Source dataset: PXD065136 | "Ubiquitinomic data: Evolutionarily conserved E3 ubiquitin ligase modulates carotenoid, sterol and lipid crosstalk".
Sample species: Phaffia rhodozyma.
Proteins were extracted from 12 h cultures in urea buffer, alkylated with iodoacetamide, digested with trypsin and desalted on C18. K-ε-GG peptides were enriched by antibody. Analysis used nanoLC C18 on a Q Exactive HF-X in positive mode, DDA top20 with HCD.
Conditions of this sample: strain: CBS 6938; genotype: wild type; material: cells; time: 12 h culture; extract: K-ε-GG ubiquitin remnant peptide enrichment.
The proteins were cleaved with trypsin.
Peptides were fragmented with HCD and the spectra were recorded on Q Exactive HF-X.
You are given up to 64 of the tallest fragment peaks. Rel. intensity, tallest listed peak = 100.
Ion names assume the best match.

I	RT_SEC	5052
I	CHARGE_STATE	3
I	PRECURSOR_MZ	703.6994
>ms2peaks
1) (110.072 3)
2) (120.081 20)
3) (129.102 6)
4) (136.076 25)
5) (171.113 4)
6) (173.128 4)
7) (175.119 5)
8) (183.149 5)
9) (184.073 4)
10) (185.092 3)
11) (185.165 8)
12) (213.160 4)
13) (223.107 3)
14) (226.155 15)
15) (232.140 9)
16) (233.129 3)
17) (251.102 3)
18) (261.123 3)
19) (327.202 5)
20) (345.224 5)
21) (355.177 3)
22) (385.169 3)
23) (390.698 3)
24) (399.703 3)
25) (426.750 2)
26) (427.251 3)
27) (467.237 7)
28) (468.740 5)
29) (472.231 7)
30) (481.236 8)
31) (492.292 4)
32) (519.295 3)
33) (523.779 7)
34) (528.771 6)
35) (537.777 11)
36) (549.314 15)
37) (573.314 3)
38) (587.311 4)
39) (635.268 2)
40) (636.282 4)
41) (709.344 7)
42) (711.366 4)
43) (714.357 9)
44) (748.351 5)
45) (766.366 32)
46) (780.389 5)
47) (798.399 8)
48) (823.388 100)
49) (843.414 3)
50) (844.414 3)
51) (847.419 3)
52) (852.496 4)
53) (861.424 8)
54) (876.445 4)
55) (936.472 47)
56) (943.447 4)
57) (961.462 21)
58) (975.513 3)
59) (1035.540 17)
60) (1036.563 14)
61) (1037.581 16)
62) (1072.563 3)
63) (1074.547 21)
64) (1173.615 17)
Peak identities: 120.081 immonium F | 136.076 immonium Y | 171.113 a2 | 175.119 y1 | 185.165 internal LV-CO | 213.160 internal LV | 223.107 internal SY-CO | 226.155 internal PK | 232.140 y2 | 251.102 internal SY | 327.202 b3 | 345.224 y3 | 355.177 y6++ | 385.169 internal PGTE | 390.698 b8-H2O++ | 399.703 b8++ | 468.740 y9++ | 472.231 b9-H2O++ | 481.236 b9++ | 492.292 y4 | 528.771 b10-H2O++ | 537.777 b10++ | 549.314 y5 | 587.311 b11++ | 635.268 internal PGTESY | 709.344 y6 | 711.366 b7 | 766.366 y7 | 780.389 b8-H2O | 798.399 b8 | 823.388 y8 | 843.414 y16++ | 936.472 y9 | 943.447 b9-H2O | 961.462 b9 | 1035.540 y10 | 1074.547 b10 | 1173.615 b11
Leading candidate: TPKPGTESYLVIGGC[Carbamidomethyl]GFLGR
Conf.: very strong
Modified residues: carbamidomethylation on C15; Elemental formula: C94H149N25O28S; Error: +1.9 ppm; Matched intensity: 78%; Source protein: C-3 dehydrogenase (A0A0F7SF06); Protein positions: 2-21; Organism: Phaffia rhodozyma; Measured neutral mass: 2108.076 Da; Stretches of unproven order: T1-K3, G5-E7